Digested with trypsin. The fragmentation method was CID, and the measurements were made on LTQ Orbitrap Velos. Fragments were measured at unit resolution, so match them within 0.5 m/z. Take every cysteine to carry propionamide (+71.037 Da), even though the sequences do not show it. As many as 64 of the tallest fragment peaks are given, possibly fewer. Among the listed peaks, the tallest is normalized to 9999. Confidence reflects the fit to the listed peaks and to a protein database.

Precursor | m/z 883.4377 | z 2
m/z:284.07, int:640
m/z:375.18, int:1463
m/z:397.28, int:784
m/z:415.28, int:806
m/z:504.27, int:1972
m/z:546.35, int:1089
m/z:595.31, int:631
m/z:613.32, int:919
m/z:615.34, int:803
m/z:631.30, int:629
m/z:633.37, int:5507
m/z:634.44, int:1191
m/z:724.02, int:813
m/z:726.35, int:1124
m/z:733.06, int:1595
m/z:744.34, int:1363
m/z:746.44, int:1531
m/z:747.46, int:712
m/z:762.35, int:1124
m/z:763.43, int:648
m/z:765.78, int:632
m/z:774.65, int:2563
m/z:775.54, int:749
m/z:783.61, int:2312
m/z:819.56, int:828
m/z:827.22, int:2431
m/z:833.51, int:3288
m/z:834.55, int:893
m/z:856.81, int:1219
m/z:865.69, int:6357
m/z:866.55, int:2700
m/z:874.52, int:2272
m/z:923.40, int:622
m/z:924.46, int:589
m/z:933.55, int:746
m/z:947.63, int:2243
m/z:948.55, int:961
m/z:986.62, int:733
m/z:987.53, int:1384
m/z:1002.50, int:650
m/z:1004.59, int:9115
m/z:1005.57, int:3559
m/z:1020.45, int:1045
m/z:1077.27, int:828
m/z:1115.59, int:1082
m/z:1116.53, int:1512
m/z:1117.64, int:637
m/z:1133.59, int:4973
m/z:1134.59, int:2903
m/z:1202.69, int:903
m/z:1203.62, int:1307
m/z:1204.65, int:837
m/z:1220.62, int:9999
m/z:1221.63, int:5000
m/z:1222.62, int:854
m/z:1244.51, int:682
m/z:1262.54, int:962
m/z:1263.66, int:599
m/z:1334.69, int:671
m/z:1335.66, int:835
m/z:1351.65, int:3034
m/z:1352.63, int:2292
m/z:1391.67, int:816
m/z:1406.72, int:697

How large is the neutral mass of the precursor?
A neutral mass of 1764.861 Da follows from (m/z − 1.00728) × 2.

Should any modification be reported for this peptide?
No.

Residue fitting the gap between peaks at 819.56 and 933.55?
The distance between the peaks is 113.99, which fits the residue mass of asparagine (N), 114.04.

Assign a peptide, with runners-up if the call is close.
ISTLMSEGNSIEETVR - confident, 99%

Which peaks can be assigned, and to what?
- 284.07: b3-18
- 375.18: y3
- 397.28: b4-18
- 415.28: b4
- 504.27: y4
- 546.35: b5
- 615.34: b6-18 or y5-18
- 633.37: y5 or b6
- 724.02: y13-18^2+
- 733.06: y13^2+
- 744.34: b7-18
- 746.44: y6
- 747.46: y6 iso1
- 762.35: b7
- 763.43: b7 iso1
- 783.61: y14^2+
- 819.56: b8
- 827.22: y15^2+
- 833.51: y7
- 834.55: y7 iso1
- 874.52: p-18^2+
- 933.55: b9
- 947.63: y8
- 948.55: y8 iso1
- 986.62: y9-18
- 987.53: y9-17
- 1002.50: b10-18
- 1004.59: y9
- 1005.57: y9 iso1
- 1020.45: b10
- 1115.59: b11-18 or y10-18
- 1116.53: b11-17 or y10-17
- 1133.59: y10
- 1134.59: y10 iso1
- 1202.69: y11-18
- 1203.62: y11-17
- 1204.65: y11-17 iso1
- 1220.62: y11
- 1221.63: y11 iso1
- 1244.51: b12-18
- 1262.54: b12
- 1263.66: b12 iso1
- 1334.69: y12-17
- 1351.65: y12
- 1352.63: y12 iso1
- 1391.67: b13

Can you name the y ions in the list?
y3, y4, y6, y7, y8, y9, y10, y11, y12, y13, y14 and y15.

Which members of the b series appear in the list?
b4, b5, b7, b8, b9, b10, b12 and b13.

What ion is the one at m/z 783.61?
Ion: y14^2+. m/z: 783.61. Corresponds to the last 14 residues (TLMSEGNSIEETVR), charge 2+.

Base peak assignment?
m/z 1220.62 is due to y11, that is, the last 11 residues (SEGNSIEETVR), charge 1+.